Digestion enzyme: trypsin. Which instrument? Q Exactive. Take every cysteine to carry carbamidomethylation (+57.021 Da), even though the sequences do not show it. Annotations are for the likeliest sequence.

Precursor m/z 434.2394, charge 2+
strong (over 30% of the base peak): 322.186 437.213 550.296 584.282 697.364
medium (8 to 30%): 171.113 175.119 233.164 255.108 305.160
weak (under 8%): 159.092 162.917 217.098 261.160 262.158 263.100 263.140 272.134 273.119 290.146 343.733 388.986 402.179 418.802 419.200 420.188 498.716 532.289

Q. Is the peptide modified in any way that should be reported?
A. No modifications to list.

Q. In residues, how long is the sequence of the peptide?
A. Number of residues: 7.

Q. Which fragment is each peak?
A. [(322.186, "y2 +RF"), (437.213, "y3 +D"), (584.282, "y4 +F"), (697.364, "y5 +I"), (171.113, "b2 +AV"), (305.160, "y2-NH3"), (419.200, "y3-H2O"), (420.188, "y3-NH3"), (233.164, "internal-IF-CO"), (261.160, "internal-IF"), (263.100, "internal-FD"), (272.134, "internal-DR"), (532.289, "internal-IFDR")]

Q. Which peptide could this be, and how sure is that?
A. AVIFDRF
Estimated probability: 98%

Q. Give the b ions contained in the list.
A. b2.

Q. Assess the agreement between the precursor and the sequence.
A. Against the calculated m/z of 434.2398, the error is -0.9 ppm.

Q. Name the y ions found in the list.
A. y2, y3, y4 and y5.